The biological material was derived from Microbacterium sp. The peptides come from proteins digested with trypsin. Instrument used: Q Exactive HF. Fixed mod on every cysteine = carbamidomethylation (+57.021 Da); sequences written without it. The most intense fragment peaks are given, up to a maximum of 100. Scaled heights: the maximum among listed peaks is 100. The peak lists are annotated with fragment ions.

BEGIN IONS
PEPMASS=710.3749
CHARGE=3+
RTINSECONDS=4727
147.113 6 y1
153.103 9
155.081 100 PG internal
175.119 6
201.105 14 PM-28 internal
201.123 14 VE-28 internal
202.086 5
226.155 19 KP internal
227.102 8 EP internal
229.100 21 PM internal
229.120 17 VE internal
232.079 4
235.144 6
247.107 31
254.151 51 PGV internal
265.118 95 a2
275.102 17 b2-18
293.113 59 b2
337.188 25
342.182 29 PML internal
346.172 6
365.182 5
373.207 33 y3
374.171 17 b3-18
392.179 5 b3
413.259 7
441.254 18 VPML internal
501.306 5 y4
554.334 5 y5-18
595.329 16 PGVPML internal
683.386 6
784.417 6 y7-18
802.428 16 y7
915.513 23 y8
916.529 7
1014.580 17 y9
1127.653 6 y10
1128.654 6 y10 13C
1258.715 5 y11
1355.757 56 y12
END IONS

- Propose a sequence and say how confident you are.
  EYVEPGVPMLVLETAKPEK
Estimated confidence: 0.90
Close rivals: none